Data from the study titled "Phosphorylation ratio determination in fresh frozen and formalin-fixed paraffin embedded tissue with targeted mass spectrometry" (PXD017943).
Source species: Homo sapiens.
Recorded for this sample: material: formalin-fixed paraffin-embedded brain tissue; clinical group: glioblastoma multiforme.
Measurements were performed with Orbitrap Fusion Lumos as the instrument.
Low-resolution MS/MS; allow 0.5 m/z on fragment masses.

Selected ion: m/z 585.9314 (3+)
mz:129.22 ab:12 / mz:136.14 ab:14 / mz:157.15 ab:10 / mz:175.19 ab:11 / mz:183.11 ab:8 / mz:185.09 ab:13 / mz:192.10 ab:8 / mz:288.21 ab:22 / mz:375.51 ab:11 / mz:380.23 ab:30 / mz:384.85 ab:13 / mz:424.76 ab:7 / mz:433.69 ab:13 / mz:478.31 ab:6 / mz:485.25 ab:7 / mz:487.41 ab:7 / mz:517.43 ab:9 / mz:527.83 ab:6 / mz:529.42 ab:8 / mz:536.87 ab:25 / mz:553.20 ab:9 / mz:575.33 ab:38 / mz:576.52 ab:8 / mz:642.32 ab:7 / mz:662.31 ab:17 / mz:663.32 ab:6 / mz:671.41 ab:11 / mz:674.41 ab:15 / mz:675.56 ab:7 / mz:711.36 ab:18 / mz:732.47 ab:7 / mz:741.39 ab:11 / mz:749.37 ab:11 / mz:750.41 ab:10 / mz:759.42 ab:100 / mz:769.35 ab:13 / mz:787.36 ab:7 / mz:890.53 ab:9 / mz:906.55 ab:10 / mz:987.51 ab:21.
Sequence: not identified
Measured neutral mass: 1754.772 Da